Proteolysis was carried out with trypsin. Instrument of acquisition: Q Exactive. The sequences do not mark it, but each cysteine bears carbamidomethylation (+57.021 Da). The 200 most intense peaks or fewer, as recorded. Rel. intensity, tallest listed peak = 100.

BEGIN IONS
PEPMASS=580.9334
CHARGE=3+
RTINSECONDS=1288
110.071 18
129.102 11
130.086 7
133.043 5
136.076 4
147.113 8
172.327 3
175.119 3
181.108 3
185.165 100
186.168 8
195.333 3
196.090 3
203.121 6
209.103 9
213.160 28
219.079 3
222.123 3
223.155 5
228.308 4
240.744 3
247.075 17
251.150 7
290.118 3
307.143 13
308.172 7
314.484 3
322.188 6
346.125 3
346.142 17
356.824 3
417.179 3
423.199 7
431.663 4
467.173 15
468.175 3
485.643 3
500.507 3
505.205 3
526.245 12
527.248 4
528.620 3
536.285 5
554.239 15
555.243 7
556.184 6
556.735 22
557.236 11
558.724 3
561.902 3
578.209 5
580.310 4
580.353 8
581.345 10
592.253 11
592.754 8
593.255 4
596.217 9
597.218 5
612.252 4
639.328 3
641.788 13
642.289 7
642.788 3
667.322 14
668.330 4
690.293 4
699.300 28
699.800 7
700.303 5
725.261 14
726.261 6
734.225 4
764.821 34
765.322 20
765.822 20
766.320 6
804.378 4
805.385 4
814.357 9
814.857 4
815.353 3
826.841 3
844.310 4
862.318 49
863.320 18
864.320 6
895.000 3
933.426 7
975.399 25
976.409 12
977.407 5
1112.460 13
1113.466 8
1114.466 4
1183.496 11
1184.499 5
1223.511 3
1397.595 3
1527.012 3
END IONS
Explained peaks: 147.113 y(1); 307.143 y(2); 467.173 y(3); 596.217 y(4); 725.261 y(5); 862.318 y(6); 431.663 y(6)++; 975.399 y(7); 1112.460 y(8); 556.735 y(8)++; 1183.496 y(9); 592.253 y(9)++; 641.788 y(10)++; 1397.595 y(11); 699.300 y(11)++; 764.821 y(12)++; 814.357 y(13)++; 213.160 b(2); 129.102 y(1)-H2O; 130.086 y(1)-NH3; 290.118 y(2)-NH3; 578.209 y(4)-H2O; 844.310 y(6)-H2O; 690.293 y(11)-H2O++; 185.165 a(2); 181.108 internal-AH-CO; 209.103 internal-AH; 219.079 internal-MD-CO; 223.155 internal-HI-CO; 247.075 internal-MD; 251.150 internal-HI; 308.172 internal-VAH; 322.188 internal-AHI; 346.142 internal-VMD; 417.179 internal-MDVA; 423.199 internal-DVAH; 556.184 internal-HEEC; 110.071 immonium H; 133.043 immonium C(cam); 186.168 a(2) isotope; 468.175 y(3) isotope; 557.236 y(8)++ isotope; 592.754 y(9)++ isotope; 593.255 y(9)++ 2nd isotope; 597.218 y(4) isotope; 642.289 y(10)++ isotope; 642.788 y(10)++ 2nd isotope; 699.800 y(11)++ isotope; 700.303 y(11)++ 2nd isotope; 726.261 y(5) isotope; 765.322 y(12)++ isotope; 765.822 y(12)++ 2nd isotope; 766.320 y(12)++ 3rd isotope; 814.857 y(13)++ isotope; 815.353 y(13)++ 2nd isotope; 863.320 y(6) isotope; 864.320 y(6) 2nd isotope; 976.409 y(7) isotope; 977.407 y(7) 2nd isotope; 1113.466 y(8) isotope; 1114.466 y(8) 2nd isotope; 1184.499 y(9) isotope
Interpretation: LVMDVAHIHEECCK [99%]
Mods: only the fixed ones
Formula: C72H117N21O23S3
Intensity explained: 80%
Stretches of unproven order: none